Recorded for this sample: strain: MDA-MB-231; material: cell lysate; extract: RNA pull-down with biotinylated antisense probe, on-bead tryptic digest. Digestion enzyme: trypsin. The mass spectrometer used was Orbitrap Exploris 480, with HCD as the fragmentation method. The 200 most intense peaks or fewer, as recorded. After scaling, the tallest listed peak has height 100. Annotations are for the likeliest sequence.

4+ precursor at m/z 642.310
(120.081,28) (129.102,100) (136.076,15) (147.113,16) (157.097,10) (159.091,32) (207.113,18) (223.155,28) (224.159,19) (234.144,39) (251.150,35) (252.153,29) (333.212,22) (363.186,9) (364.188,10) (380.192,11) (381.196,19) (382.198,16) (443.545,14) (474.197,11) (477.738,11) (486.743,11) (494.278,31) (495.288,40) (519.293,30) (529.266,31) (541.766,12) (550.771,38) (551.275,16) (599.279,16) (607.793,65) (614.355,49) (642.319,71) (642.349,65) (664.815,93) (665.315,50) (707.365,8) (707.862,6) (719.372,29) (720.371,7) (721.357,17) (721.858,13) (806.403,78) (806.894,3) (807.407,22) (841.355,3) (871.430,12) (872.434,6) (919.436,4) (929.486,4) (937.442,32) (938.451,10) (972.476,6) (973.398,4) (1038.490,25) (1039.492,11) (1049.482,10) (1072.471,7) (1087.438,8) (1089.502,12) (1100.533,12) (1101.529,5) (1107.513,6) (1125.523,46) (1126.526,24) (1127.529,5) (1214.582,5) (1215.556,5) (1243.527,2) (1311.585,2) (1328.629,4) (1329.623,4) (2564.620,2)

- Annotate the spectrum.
  147.113 y1+ +K, 234.144 y2+ +S, 333.212 y3+ +V, 519.293 y4+ +W, 719.372 y6+ +AE, 806.403 y7+ +S, 937.442 y8+ +M, 1038.490 y9+ +T, 1125.523 y10+ +S, 871.430 b7+, 972.476 b8+ +T, 486.743 b8++, 1100.533 b9+ +Q, 550.771 b9++, 1214.582 b10+ +N, 607.793 b10++, 1328.629 b11+ +N, 664.815 b11++, 443.545 b11+++, 721.357 b12++ +I, 129.102 y1-H2O+, 919.436 y8-H2O+, 1107.513 y10-H2O+, 1089.502 y19-H2O++, 477.738 b8-H2O++, 541.766 b9-H2O++, 599.279 b10-NH3++, 1311.585 b11-NH3+, 474.197 internal SAEW, 120.081 F immonium, 159.091 W immonium, 551.275 b9++ M+1, 665.315 b11++ M+1, 720.371 y6+ M+1, 721.858 b12++ M+1, 807.407 y7+ M+1, 872.434 b7+ M+1, 938.451 y8+ M+1, 1039.492 y9+ M+1, 1101.529 b9+ M+1, 1126.526 y10+ M+1, 1127.529 y10+ M+2, 1329.623 b11+ M+1

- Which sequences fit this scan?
  IKETHFDTQNNISTMSAEWVSK (very high)

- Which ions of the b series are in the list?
  b7, b8, b9, b10, b11 and b12.

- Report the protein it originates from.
  ATP-dependent DNA/RNA helicase DHX36 (DHX36, Q9H2U1), residues 572 to 593.

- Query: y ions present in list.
  y1, y2, y3, y4, y6, y7, y8, y9 and y10.